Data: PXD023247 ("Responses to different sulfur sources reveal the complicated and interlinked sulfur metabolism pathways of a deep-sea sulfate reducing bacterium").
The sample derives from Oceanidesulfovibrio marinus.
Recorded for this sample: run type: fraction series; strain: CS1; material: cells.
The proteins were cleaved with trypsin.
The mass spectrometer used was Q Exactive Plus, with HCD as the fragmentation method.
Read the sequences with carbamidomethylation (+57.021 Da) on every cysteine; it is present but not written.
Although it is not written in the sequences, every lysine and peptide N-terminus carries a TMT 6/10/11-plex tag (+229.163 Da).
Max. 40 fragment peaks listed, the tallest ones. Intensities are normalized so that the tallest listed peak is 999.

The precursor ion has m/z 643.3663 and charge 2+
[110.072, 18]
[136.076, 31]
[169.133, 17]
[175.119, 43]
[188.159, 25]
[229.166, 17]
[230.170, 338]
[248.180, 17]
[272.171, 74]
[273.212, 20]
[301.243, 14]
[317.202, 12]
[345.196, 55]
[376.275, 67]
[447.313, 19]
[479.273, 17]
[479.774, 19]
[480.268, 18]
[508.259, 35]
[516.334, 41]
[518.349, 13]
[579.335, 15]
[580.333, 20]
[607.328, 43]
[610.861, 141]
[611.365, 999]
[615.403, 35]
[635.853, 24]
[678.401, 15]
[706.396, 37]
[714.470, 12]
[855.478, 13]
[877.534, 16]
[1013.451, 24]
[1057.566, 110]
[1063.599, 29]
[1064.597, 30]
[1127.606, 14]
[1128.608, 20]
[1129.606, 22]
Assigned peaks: 376.28 is y1, 580.33 is y3, 345.20 is b1, 508.26 is b2, 607.33 is b3, 706.40 is b4, 516.33 is y3-CH4SO, 615.40 is y4-CH4SO, 714.47 is y5-CH4SO, 877.53 is y6-CH4SO, 317.20 is a1, 480.27 is a2, 579.34 is a3, 678.40 is a4, 611.37 is precursor-CH4SO 2+, 136.08 is imm. Y, 230.17 is whole tag
Top hit: DYVVGM(+15.99)K (90%)
Modifications: oxidation on M6 | Calculated mass: 1284.7154 Da | Precursor error: +2.1 ppm | Intensity explained: 71% | Bond coverage: 5 of 6 | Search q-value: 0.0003 | Neutral mass: 1284.718 Da